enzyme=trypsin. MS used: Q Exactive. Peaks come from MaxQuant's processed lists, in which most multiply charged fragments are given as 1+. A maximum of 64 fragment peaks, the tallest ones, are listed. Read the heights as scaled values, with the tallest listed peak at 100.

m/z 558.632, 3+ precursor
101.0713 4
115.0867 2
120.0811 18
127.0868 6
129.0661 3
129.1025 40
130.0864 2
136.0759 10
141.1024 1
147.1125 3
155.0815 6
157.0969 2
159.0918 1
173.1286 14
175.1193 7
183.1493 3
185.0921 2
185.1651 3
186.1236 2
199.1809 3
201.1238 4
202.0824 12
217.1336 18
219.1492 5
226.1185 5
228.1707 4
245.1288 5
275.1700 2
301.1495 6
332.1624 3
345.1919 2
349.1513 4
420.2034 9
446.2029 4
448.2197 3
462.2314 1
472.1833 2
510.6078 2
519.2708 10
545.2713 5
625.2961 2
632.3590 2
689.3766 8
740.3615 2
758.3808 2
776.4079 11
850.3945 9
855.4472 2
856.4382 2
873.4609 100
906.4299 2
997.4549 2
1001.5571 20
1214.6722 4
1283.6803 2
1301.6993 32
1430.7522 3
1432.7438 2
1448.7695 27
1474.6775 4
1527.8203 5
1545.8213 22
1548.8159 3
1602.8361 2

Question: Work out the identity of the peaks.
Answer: 101.0713 [a2] | 120.0811 [Imm-F] | 127.0868 [internal GP-CO] | 129.0661 [b2] | 155.0815 [internal GP] | 157.0969 [internal PS-CO] | 175.1193 [y1] | 185.0921 [internal PS] | 202.0824 [internal SN] | 217.1336 [internal PF-CO] | 226.1185 [b3] | 228.1707 [internal VK] | 245.1288 [internal PF] | 301.1495 [internal SNV] | 332.1624 [internal PFS] | 345.1919 [y6++] | 349.1513 [internal FSN] | 420.2034 [y3] | 446.2029 [internal PFSN] | 448.2197 [internal FSNV] | 519.2708 [y4] | 545.2713 [internal PFSNV] | 632.3590 [y5] | 689.3766 [y6] | 776.4079 [y7] | 855.4472 [y8-H2O] | 856.4382 [y8-NH3] | 873.4609 [y8] | 1001.5571 [y9] | 1214.6722 [y11] | 1283.6803 [y12-H2O] | 1301.6993 [y12] | 1430.7522 [y13-H2O] | 1448.7695 [y13] | 1527.8203 [y14-H2O] | 1545.8213 [y14] | 1602.8361 [y15]

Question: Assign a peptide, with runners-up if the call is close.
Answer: AGPFSNVKPSGLVMNR
Probability: 99%

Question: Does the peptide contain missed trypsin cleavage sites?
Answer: The peptide contains none.